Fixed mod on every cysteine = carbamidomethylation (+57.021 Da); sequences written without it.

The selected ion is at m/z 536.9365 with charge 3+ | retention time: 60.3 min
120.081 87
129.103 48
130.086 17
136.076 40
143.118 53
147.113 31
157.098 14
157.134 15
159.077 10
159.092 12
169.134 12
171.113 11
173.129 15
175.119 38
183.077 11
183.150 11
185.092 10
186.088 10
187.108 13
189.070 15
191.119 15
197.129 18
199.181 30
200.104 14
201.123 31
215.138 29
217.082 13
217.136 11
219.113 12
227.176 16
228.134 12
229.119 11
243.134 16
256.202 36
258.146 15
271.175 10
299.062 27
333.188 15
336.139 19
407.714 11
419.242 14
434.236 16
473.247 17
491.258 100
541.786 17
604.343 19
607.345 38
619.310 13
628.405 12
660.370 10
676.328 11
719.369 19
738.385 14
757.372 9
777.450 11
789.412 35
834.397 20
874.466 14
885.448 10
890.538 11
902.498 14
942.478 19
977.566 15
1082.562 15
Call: FASEIAGVDDLGTTGR - confident
PTMs: none | Chemical formula: C68H109N19O26 | Calculated mass: 1607.7791 Da | Mass error: +5.3 ppm | Share of listed intensity explained: 30% | Cleavages seen: 10 of 15 | Source protein: NADH-ubiquinone oxidoreductase 75 kDa subunit, mitochondrial (Ndufs1, Q91VD9) | Protein's organism: Mus musculus | Neutral mass: 1607.788 Da
Fragment matches:
m/z 175.119: y1
m/z 333.188: y3
m/z 434.236: y4
m/z 491.258: y5
m/z 604.343: y6
m/z 719.369: y7
m/z 834.397: y8
m/z 219.113: b2
m/z 619.310: b6
m/z 676.328: b7
m/z 473.247: y5-H2O
m/z 191.119: a2
m/z 228.134: internal AGV
m/z 120.081: immonium F

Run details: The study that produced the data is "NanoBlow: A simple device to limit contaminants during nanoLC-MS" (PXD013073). Organism of origin: Mus musculus. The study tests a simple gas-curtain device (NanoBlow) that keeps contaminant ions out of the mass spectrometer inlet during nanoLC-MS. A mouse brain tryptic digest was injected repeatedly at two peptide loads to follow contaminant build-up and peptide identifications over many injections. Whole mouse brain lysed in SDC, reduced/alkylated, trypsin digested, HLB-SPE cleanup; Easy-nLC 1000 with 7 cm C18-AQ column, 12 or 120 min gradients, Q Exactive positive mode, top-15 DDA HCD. Sample conditions: material: brain tryptic digest; dose: 100 ng peptide injected. The digesting enzyme was trypsin. Fragmentation was carried out by HCD, with Q Exactive as the instrument.